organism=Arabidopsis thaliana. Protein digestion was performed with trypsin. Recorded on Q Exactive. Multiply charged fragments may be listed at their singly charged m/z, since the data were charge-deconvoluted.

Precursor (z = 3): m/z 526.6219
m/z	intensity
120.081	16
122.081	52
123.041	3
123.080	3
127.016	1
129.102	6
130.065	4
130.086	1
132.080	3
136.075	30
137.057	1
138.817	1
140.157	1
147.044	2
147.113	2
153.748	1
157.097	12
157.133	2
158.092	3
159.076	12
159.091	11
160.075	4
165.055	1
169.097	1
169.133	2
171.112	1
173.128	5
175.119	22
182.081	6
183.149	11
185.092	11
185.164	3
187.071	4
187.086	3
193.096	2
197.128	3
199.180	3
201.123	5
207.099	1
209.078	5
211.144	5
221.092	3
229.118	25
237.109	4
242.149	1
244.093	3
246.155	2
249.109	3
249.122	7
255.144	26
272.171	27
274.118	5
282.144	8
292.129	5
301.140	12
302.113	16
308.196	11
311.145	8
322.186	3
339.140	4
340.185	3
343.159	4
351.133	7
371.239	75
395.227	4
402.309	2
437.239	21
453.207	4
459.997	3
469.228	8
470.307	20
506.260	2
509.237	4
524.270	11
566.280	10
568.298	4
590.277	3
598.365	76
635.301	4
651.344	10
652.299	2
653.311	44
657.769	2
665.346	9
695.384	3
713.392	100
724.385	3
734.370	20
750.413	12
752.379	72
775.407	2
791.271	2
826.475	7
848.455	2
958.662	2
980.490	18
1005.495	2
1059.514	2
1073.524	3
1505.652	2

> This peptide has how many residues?
Its length is 15 residues.

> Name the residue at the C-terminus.
Residue: arginine (R).

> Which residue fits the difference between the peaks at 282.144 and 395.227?
That is a gap of 113.083, so it matches leucine or isoleucine (L/I) (residue mass 113.084).

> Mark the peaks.
175.12 (y1), 272.17 (y2), 371.24 (y3), 470.31 (y4), 598.37 (y6), 713.39 (y7), 826.48 (y8), 185.09 (b2), 282.14 (b3), 395.23 (b4), 524.27 (b5), 653.31 (b6), 752.38 (b7), 980.49 (b9), 158.09 (y1-NH3), 255.14 (y2-NH3), 695.38 (y7-H2O), 506.26 (b5-H2O), 635.30 (b6-H2O), 734.37 (b7-H2O), 157.10 (a2), 724.39 (a7), 159.08 (internal-DA-CO), 169.13 (internal-VP-CO), 183.15 (internal-PI-CO), 187.07 (internal-DA), 197.13 (internal-VP), 201.12 (internal-EV-CO), 211.14 (internal-PI), 229.12 (internal-EV), 244.09 (internal-DAG), 308.20 (internal-PPI), 340.19 (internal-PIE), 343.16 (internal-DAGV), 437.24 (internal-PPIE), 469.23 (internal-PIEE), 566.28 (internal-PPIEE), 568.30 (internal-PIEEV), 665.35 (internal-PPIEEV)

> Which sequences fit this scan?
SPPIEEVIDAGVVPR
Confidence: 99%

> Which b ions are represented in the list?
b2, b3, b4, b5, b6, b7 and b9.